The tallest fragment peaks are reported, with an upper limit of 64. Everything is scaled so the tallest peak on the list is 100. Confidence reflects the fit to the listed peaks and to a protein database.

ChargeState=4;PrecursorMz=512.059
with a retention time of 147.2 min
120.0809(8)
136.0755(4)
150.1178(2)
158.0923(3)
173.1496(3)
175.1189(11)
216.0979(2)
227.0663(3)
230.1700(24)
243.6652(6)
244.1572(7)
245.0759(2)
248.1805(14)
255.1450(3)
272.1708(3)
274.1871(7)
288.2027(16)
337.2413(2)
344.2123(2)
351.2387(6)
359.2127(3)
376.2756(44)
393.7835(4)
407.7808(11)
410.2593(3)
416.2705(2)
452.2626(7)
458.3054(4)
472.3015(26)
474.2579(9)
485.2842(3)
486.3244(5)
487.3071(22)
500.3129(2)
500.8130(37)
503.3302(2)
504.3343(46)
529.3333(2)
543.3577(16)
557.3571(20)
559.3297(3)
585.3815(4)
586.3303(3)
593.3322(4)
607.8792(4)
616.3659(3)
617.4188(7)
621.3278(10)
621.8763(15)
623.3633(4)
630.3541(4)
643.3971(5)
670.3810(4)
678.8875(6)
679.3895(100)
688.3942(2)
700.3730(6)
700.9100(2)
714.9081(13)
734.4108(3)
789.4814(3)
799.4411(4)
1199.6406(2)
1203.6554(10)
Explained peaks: b8(2+) (679.3895); y2 (504.3343); y1 (376.2756); b5(2+) (500.8130); b4(2+) (472.3015); tag ion (230.1700); y2-NH3 (487.3071); b6(2+) (557.3571); b7(2+) (621.8763); b9(2+) (714.9081); b3(2+) (407.7808); y2-NH3(2+) (244.1572); y3 (617.4188); b2(2+) (351.2387); y2-H2O (486.3244); b8-H2O(2+) (670.3810); internal ED-H2O (227.0663); b1 (344.2123); internal ED (245.0759)
Candidates, best first:
1. [TMT6plex]-NK[TMT6plex]LEGLEDALQK[TMT6plex], almost certain, 99%
PTMs: a TMT 6/10/11-plex tag on the N-terminus, a TMT 6/10/11-plex tag on K2 and a TMT 6/10/11-plex tag on K12
Theoretical neutral mass: 2044.2137 Da
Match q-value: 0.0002
Measured neutral mass: 2044.207 Da
Order not shown by the fragments: none

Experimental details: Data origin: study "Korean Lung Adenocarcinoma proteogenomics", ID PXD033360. The sample originates from Homo sapiens. Recorded for this sample: material: lung tissue; clinical group: never-smoker lung adenocarcinoma without EGFR or ALK alteration; extract: tryptic peptides, high-pH reversed-phase fraction, global proteome; fraction: 4. The digestion used trypsin. Data were collected with HCD fragmentation on Q Exactive.